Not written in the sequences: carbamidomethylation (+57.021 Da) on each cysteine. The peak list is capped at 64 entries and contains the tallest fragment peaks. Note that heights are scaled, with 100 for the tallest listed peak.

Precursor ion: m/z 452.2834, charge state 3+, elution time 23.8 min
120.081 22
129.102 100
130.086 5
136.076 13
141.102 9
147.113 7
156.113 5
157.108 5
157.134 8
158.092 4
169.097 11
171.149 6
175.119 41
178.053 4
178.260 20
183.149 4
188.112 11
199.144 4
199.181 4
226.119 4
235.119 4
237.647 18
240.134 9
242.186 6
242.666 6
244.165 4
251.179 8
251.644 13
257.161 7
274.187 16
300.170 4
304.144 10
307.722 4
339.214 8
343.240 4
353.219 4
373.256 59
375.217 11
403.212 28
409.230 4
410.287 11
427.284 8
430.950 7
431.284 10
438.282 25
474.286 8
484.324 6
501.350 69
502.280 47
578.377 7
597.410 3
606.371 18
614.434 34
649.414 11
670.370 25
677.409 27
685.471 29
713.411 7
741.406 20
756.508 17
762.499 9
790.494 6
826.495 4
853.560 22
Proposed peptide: RM(ox)VVPAALKVVR - 99%
Monoisotopic mass: 1353.8279 Da
Backbone bonds with an ion: 10 of 11
Precursor neutral mass: 1353.828 Da
Fragment matches: 175.12 (y1), 274.19 (y2), 373.26 (y3), 501.35 (y4), 251.18 (y4++), 614.43 (y5), 307.72 (y5++), 685.47 (y6), 343.24 (y6++), 756.51 (y7), 853.56 (y8), 427.28 (y8++), 304.14 (b2), 403.21 (b3), 502.28 (b4), 251.64 (b4++), 300.17 (b5++), 670.37 (b6), 741.41 (b7), 157.11 (y1-H2O), 158.09 (y1-NH3), 257.16 (y2-NH3), 484.32 (y4-NH3), 242.67 (y4-NH3++), 597.41 (y5-NH3), 339.21 (b3-CH4SO), 438.28 (b4-CH4SO), 606.37 (b6-CH4SO), 677.41 (b7-CH4SO), 790.49 (b8-CH4SO), 375.22 (a3), 474.29 (a4), 713.41 (a7), 430.95 (parent-CH4SO+++), 141.10 (PA-CO internal), 169.10 (PA internal), 171.15 (VV-CO internal), 199.14 (VV internal), 240.13 (PAA internal), 242.19 (LK internal), 353.22 (PAAL internal), 431.28 (parent-CH4SO+++ 13C)

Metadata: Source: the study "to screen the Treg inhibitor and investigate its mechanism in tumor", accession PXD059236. Sample species: Homo sapiens. 293T-RUNX1-Clu-Myc cells pretreated with MG132 (5 µM, 1 h), then Lac for 6 h; anti-RUNX1 or IgG immunoprecipitation, SDS-PAGE with silver staining, gel strips cut into 2 mm slices, in-gel digestion; Orbitrap Fusion Lumos LC-MS/MS. The sample: strain: HEK293T expressing RUNX1-Clu-Myc; genotype: overexpression of RUNX1-Clu-Myc; treatment: MG132 then Lanatoside C; dose: MG132 5 µM; time: MG132 1 h, then Lanatoside C 6 h. Enzyme: trypsin. Run on Orbitrap Fusion Lumos, fragmented with HCD.